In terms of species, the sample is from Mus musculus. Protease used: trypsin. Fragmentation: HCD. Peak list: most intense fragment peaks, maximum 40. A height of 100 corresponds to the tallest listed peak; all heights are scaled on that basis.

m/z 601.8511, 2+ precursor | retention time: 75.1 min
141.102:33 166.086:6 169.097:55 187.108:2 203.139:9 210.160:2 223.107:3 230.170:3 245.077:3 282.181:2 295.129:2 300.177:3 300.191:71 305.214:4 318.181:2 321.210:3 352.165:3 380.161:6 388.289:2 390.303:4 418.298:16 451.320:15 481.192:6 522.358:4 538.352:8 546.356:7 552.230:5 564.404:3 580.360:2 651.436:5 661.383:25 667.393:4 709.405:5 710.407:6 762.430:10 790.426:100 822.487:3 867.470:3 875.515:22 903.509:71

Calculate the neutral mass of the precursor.
1201.688 Da, where the mass equals 2 times (m/z − 1.00728).

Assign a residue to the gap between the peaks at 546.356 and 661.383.
A difference of 115.027 is observed; it matches aspartate (D), residue mass 115.027.

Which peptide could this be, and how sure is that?
(+304.21)-IQDEIPAL
Est. probability: 0.99

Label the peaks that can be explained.
790.43 -> b4, 300.19 -> y3, 903.51 -> b5, 169.10 -> PA internal, 141.10 -> PA-CO internal, 661.38 -> b3, 875.52 -> a5, 418.30 -> b1, 762.43 -> a4, 203.14 -> y2, 546.36 -> b2, 305.21 -> whole tag, 390.30 -> a1, 245.08 -> DE internal, 282.18 -> y3-H2O

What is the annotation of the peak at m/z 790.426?
m/z 790.426 represents b4, namely the first 4 residues (IQDE), charge 1+.

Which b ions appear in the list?
b1, b2, b3, b4 and b5.